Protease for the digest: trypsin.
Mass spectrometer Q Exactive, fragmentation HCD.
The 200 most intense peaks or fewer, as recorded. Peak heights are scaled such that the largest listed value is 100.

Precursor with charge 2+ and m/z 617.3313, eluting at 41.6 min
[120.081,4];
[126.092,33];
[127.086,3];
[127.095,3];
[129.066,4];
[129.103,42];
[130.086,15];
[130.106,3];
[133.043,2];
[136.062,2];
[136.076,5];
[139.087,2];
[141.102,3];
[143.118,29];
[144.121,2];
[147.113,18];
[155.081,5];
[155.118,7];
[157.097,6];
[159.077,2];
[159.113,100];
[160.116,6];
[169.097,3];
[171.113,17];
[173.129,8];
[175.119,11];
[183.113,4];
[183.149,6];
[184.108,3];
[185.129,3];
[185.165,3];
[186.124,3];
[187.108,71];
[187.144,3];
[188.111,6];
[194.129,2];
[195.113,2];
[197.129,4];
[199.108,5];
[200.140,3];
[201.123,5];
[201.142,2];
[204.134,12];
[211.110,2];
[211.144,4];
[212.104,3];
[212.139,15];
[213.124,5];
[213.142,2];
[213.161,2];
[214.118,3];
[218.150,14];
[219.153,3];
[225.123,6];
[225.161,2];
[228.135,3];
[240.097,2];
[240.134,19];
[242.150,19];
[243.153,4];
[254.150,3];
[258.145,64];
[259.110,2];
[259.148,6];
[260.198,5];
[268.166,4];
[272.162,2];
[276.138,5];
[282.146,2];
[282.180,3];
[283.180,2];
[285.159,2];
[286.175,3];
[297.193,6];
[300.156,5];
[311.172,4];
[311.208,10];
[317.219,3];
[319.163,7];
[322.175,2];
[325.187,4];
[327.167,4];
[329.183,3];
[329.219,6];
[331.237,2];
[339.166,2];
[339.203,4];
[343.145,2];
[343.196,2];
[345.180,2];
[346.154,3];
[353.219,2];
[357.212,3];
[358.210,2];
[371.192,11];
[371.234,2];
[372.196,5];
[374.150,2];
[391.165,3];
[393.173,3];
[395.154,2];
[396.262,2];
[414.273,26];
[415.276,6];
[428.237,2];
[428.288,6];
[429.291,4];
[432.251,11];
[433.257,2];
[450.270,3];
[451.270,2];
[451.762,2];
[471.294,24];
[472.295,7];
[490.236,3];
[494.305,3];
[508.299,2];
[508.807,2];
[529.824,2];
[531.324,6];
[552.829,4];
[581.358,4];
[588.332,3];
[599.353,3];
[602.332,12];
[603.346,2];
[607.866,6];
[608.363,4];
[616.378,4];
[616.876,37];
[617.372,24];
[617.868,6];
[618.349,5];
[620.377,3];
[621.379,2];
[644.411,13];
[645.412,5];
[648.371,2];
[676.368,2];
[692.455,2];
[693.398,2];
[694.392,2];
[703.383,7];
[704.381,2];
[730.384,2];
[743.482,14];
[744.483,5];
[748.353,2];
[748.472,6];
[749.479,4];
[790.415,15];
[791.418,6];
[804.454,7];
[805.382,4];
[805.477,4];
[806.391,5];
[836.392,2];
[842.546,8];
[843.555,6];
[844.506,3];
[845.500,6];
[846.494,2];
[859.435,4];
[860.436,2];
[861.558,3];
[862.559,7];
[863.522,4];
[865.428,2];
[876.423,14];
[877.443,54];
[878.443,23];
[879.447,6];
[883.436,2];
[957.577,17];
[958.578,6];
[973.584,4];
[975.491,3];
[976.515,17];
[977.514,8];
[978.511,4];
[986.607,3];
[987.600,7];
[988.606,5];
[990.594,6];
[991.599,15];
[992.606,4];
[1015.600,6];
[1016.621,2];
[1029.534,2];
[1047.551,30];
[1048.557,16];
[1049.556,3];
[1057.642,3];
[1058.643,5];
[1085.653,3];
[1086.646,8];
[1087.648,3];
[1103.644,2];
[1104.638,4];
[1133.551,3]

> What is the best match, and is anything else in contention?
SVAVSSTMGPGIK (firm)

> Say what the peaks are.
127.086	internal-GP-CO
129.103	y1-H2O
130.086	y1-NH3
130.106	y1-H2O isotope
143.118	internal-VA-CO
144.121	internal-VA-CO isotope
147.113	y1
155.081	internal-GP
159.113	a2
160.116	a2 isotope
169.097	b2-H2O
171.113	internal-VA
187.108	b2
188.111	b2 isotope
212.104	internal-GPG
240.134	b3-H2O
258.145	b3
259.148	b3 isotope
260.198	y2
268.166	internal-PGI
317.219	y3
325.187	internal-GPGI
329.219	a4
339.203	b4-H2O
343.145	internal-MGPG
345.180	internal-AVSS
357.212	b4
396.262	y4-H2O
414.273	y4
415.276	y4 isotope
471.294	y5
472.295	y5 isotope
602.332	y6
703.383	y7
704.381	y7 isotope
790.415	y8
791.418	y8 isotope
859.435	y9-H2O
860.436	y9-H2O isotope
877.443	y9
878.443	y9 isotope
879.447	y9 2nd isotope
976.515	y10
977.514	y10 isotope
978.511	y10 2nd isotope
1029.534	y11-H2O
1047.551	y11
1048.557	y11 isotope
1049.556	y11 2nd isotope

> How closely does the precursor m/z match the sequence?
By calculation the m/z is 617.3290, which means an error of +3.7 ppm.

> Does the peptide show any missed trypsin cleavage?
The peptide contains none.

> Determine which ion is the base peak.
Peak at m/z 159.113, assigned a2: the first 2 residues (SV), charge 1+, minus CO.

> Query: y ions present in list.
y1, y2, y3, y4, y5, y6, y7, y8, y9, y10 and y11.